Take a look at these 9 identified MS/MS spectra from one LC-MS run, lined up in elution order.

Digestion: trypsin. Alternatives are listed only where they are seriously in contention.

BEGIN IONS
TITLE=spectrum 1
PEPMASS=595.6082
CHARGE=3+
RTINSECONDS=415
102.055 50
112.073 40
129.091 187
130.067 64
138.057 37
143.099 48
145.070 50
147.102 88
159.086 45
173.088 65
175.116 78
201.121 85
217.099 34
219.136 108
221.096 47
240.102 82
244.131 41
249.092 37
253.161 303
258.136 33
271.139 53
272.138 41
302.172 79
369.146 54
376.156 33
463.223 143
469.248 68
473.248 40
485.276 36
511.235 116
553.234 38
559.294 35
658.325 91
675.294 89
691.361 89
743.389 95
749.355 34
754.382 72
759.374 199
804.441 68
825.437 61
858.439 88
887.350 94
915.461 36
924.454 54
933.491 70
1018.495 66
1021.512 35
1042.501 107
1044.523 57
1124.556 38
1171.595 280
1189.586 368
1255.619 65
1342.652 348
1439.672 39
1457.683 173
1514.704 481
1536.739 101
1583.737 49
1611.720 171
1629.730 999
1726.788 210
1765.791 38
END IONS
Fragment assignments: 175.116 = y1, 473.248 = y5, 658.325 = y7, 759.374 = y8, 858.439 = y9, 1044.523 = y10, 1439.672 = y14, 1536.739 = y15, 249.092 = b2, 221.096 = a2
Call: M[Oxidation]TPSGHNWVTGQGSGPR - 0.90
Mods: oxidation on M1
Mass error: -1.8 ppm

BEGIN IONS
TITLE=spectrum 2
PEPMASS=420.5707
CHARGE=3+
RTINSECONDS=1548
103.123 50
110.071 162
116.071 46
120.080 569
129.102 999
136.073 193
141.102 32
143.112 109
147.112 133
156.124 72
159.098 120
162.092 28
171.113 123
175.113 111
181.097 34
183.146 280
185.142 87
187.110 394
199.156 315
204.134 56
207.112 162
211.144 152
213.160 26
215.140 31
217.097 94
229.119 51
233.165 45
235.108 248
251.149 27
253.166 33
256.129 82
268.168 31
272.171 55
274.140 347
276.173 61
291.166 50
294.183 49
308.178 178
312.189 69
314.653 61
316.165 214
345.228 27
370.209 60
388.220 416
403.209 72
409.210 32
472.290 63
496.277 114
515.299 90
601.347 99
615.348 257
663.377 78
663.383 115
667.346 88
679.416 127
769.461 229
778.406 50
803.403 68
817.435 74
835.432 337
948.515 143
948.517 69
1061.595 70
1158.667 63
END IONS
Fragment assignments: 147.112 = y1, 204.134 = y2, 291.166 = y3, 388.220 = y4, 663.383 = y6, 778.406 = y7, 835.432 = y8, 948.515 = y9, 1061.595 = y10, 1158.667 = y11, 312.189 = b3, 129.102 = y1-H2O, 187.110 = y2-NH3, 274.140 = y3-NH3, 370.209 = y4-H2O, 409.210 = y8-H2O++, 181.097 = b2-H2O, 294.183 = b3-H2O, 171.113 = a2, 496.277 = int(PLLGD), 120.080 = imm. F
Call: TPLLGDFKPSGK - 0.98
Mods: none
Mass error: -1.5 ppm

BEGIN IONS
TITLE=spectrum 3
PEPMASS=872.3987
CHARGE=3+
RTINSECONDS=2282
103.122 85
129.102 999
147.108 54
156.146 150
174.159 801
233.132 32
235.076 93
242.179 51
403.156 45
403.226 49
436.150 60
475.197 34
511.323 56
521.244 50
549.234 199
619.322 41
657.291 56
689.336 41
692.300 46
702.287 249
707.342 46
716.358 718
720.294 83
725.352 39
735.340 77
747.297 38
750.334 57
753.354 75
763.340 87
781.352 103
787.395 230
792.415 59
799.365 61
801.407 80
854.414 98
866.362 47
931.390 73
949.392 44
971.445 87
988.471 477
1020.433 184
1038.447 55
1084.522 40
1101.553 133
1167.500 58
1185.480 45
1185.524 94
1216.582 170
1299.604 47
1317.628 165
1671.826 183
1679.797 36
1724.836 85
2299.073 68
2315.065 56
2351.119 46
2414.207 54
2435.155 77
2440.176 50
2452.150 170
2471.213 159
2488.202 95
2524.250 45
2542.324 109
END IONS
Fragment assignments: 403.226 = y3, 716.358 = y6, 787.395 = y7, 988.471 = y9, 1101.553 = y10, 1216.582 = y11, 1317.628 = y12, 235.076 = b2, 436.150 = b4, 549.234 = b5, 866.362 = b8, 1038.447 = b10, 1185.480 = b11, 971.445 = y9-NH3, 1084.522 = y10-NH3, 707.342 = y13-NH3++, 747.297 = b7-H2O, 949.392 = b9-H2O, 1020.433 = b10-H2O
Call: M[Oxidation]SSNISETTAM[Oxidation]ITDINSAPSEIDR - 0.99
Mods: oxidation on M1 and oxidation on M11
Mass error: +0.2 ppm

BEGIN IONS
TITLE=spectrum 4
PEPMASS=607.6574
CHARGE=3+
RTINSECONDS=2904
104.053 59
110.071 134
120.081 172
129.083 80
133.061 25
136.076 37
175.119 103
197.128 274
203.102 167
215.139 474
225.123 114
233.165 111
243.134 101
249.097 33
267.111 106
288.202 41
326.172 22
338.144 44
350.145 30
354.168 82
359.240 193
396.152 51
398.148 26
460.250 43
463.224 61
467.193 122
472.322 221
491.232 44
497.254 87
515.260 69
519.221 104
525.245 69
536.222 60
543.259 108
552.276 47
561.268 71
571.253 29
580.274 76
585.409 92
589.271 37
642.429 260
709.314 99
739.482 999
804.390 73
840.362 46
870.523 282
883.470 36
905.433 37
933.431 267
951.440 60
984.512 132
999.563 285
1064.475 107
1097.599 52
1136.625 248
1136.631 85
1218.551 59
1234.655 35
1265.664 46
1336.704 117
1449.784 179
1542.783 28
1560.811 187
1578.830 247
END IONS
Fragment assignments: 175.119 = y1, 288.202 = y2, 359.240 = y3, 472.322 = y4, 585.409 = y5, 642.429 = y6, 739.482 = y7, 870.523 = y8, 999.563 = y9, 1136.625 = y10, 1265.664 = y11, 1336.704 = y12, 1449.784 = y13, 1578.830 = y14, 243.134 = b2, 951.440 = b8, 1560.811 = y14-H2O, 225.123 = b2-H2O, 354.168 = b3-H2O, 804.390 = b7-H2O, 933.431 = b8-H2O, 1064.475 = b9-H2O, 1218.551 = b11-H2O, 215.139 = a2, 338.144 = int(AEH), 396.152 = int(EHE), 398.148 = int(HEM), 104.053 = imm. M, 110.071 = imm. H
Call: EIELAEHEMPGLIAIR - 0.99
Mods: none
Mass error: +0.1 ppm

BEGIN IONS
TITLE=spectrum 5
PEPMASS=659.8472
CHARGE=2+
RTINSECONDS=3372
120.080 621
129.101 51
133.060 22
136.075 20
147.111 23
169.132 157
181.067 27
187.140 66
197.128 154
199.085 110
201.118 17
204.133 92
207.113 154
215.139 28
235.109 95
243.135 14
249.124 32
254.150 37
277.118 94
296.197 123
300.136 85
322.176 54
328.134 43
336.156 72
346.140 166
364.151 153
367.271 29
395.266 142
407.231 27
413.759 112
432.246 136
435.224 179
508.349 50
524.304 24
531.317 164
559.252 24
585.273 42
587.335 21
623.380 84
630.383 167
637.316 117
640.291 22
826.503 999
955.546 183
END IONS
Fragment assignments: 147.111 = y1, 204.133 = y2, 432.246 = y4, 531.317 = y5, 630.383 = y6, 826.503 = y8, 413.759 = y8++, 955.546 = y9, 364.151 = b3, 129.101 = y1-H2O, 346.140 = b3-H2O, 336.156 = a3, 169.132 = int(PV-CO), 197.128 = int(PV), 207.113 = int(SF-CO), 235.109 = int(SF), 249.124 = int(FE-CO), 277.118 = int(FE), 296.197 = int(PVV), 395.266 = int(PVVV), 508.349 = int(PVVVI), 623.380 = int(PVVVID), 120.080 = imm. F
Call: [Acetyl]-SSFEPVVVIDGK - 0.99
Mods: acetylation on the N-terminus
Mass error: -1.4 ppm

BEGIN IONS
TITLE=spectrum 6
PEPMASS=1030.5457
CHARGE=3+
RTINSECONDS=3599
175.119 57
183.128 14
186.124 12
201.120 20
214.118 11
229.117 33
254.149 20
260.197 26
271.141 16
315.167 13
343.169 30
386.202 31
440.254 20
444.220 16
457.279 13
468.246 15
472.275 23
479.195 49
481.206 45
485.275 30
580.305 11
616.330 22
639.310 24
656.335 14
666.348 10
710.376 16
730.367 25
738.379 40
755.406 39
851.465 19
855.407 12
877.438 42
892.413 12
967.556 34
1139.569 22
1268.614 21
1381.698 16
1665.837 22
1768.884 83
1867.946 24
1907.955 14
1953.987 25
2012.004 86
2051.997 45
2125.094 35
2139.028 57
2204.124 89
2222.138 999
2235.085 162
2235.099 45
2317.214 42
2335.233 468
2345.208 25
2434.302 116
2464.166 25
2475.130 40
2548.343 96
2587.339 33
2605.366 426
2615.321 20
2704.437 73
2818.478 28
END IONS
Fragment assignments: 175.119 = y1, 444.220 = y4, 1768.884 = y16, 1867.946 = y17, 2012.004 = y19, 2125.094 = y20, 2222.138 = y21, 2335.233 = y22, 2434.302 = y23, 2548.343 = y24, 2605.366 = y25, 2704.437 = y26, 2818.478 = y27, 386.202 = b4, 485.275 = b5, 656.335 = b7, 755.406 = b8, 2204.124 = y21-H2O, 2317.214 = y22-H2O, 2587.339 = y25-H2O, 254.149 = b3-H2O, 468.246 = b5-NH3, 639.310 = b7-NH3, 738.379 = b8-NH3, 851.465 = b9-NH3, 457.279 = a5, 186.124 = int(NV-CO), 214.118 = int(NV), 229.117 = int(VE), 271.141 = int(NVG), 315.167 = int(SLN)
Call: ASLNVGNVLPLGSVPEGTIISNVEERPGDR - 0.90
Mods: none
Mass error: -0.0 ppm

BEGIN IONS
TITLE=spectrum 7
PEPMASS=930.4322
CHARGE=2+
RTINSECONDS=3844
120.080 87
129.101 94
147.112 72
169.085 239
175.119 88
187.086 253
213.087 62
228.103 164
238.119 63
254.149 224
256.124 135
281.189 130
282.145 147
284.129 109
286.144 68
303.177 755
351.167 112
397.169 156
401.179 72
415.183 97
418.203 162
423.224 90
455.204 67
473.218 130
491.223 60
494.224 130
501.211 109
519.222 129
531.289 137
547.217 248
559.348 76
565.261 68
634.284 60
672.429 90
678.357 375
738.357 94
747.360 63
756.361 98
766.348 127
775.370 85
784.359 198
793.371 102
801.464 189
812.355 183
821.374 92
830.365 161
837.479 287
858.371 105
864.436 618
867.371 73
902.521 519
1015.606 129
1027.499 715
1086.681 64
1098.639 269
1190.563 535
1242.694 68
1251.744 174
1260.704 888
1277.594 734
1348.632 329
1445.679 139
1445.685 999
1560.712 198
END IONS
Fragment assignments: 175.119 = y1, 303.177 = y2, 418.203 = y3, 531.289 = y4, 678.357 = y5, 864.436 = y6, 1027.499 = y7, 1190.563 = y8, 1277.594 = y9, 1348.632 = y10, 1445.685 = y11, 1560.712 = y12, 415.183 = b4, 401.179 = y3-NH3, 282.145 = b3-H2O, 397.169 = b4-H2O, 494.224 = b5-H2O, 565.261 = b6-H2O, 213.087 = int(DP), 120.080 = imm. F
Call: EGIDPASYYWFIDQR - 0.99
Mods: none
Mass error: -1.5 ppm

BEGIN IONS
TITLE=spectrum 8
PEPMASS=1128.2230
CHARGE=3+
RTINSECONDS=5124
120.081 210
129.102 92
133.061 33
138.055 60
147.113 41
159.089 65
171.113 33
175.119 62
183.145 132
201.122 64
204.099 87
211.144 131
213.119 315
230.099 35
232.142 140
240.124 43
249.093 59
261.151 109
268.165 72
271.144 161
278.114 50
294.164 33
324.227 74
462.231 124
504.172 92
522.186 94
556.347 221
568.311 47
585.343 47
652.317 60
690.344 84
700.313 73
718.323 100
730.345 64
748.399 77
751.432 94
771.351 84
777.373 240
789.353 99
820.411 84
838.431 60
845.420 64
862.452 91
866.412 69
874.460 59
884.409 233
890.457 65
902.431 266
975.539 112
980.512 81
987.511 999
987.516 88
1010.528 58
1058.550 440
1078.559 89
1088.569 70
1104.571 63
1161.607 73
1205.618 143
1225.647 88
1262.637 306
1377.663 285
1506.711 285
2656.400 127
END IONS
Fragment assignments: 175.119 = y1, 232.142 = y2, 462.231 = y4, 690.344 = y6, 777.373 = y7, 890.457 = y8, 987.511 = y9, 1058.550 = y10, 1205.618 = y11, 1262.637 = y12, 1377.663 = y13, 1506.711 = y14, 249.093 = b2, 522.186 = b5, 789.353 = b8, 902.431 = b9, 1225.647 = b12, 504.172 = b5-H2O, 838.431 = b9-CH4SO, 884.409 = b9-H2O, 171.113 = int(VA), 201.122 = int(IS), 211.144 = int(LP), 268.165 = int(PVA), 278.114 = int(NY), 324.227 = int(LPL), 585.343 = int(PLLFN), 748.399 = int(PLLFNY), 120.081 = imm. F
Call: TM[Oxidation]DGTPVALPLLFNYNIEDGFAPISEVTEGR - 0.99
Mods: oxidation on M2
Mass error: +1.0 ppm

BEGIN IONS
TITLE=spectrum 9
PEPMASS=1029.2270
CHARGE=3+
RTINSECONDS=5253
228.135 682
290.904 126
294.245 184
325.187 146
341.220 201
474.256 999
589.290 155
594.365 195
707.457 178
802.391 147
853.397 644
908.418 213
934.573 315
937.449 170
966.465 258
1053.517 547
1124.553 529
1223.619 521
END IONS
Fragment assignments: 474.256 = y4, 589.290 = y5, 853.397 = y7, 1053.517 = y9, 1124.553 = y10, 1223.619 = y11, 228.135 = b2, 341.220 = b3, 934.573 = b9, 325.187 = int(NIP), 594.365 = int(PINVVA)
Call: LNIPINVVALINDTTGTLVASLYTDPETK - 0.90
Mods: none
Mass error: -0.1 ppm